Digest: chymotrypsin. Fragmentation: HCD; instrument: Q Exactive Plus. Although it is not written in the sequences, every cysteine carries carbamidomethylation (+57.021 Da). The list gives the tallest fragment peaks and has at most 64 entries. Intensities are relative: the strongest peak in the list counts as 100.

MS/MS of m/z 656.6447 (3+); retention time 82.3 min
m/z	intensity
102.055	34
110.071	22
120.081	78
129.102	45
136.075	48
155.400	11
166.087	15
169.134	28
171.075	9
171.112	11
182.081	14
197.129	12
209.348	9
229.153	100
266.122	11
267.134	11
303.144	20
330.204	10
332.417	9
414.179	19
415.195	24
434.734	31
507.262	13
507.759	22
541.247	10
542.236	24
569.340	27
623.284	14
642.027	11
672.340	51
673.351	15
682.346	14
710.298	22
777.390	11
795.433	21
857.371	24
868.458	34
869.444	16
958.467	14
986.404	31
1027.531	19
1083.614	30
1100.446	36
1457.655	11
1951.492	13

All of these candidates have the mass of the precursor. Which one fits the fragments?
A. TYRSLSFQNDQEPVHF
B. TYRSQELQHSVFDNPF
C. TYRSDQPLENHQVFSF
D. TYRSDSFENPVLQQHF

D, peptide TYRSDSFENPVLQQHF.

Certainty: very strong, 99%
Annotated peaks: imm F (120.08); y5 (672.34); imm Y (136.08); b9 (1100.45); imm E (102.06); y7 (868.46); b8 (986.40); y7++ (434.73); y4-NH3 (542.24); b7 (857.37); imm H (110.07); b6 (710.30); y2 (303.14); y3-NH3 (414.18); y1 (166.09); b5 (623.28); int LQQH (507.26); int QH (266.12); y4-H2O (541.25)